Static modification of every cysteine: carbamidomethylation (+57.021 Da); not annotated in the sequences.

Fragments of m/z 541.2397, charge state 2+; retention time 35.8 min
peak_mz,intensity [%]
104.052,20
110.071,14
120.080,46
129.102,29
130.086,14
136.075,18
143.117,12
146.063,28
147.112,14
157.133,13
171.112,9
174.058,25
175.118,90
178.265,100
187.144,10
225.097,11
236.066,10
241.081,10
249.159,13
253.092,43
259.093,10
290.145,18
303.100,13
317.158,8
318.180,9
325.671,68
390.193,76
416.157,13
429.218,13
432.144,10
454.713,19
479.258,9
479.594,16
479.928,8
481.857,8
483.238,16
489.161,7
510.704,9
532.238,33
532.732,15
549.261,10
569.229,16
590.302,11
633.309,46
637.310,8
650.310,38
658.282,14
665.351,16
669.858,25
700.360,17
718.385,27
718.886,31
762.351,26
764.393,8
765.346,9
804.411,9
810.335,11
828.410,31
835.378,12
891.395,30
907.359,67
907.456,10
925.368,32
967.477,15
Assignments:
| m/z | ion |
|---|---|
| 104.052 | Imm-M |
| 120.080 | Imm-F |
| 146.063 | a1 |
| 174.058 | b1 |
| 175.118 | y1 |
| 241.081 | int. EE-H2O |
| 259.093 | int. EE |
| 290.145 | y2 |
| 303.100 | b2 |
| 317.158 | y5-NH3++ |
| 325.671 | y5++ |
| 390.193 | y6++ |
| 429.218 | y3-NH3 |
| 432.144 | b3 |
| 454.713 | y7++ |
| 489.161 | b4 |
| 532.238 | precursor-H2O++ |
| 633.309 | y5-NH3 |
| 762.351 | y6-NH3 |
| 891.395 | y7-NH3 |
| 907.359 | b7 |
Candidate peptides: {"(+42.01)-MEEGFRDR": 0.99}
Formula: C44H68N14O16S
Order not fixed by the main ion series: F5-R6
Looks chimeric with: DHYLEFEK (2+, m/z 540.75): y1 147.112, b2 253.092, b3 416.157, b5 658.282, y5 665.351, y6 828.410

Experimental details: Sample details: organism: Papio (baboon). The digest was prepared with trypsin. Instrument = Orbitrap Fusion Lumos; fragmentation = HCD.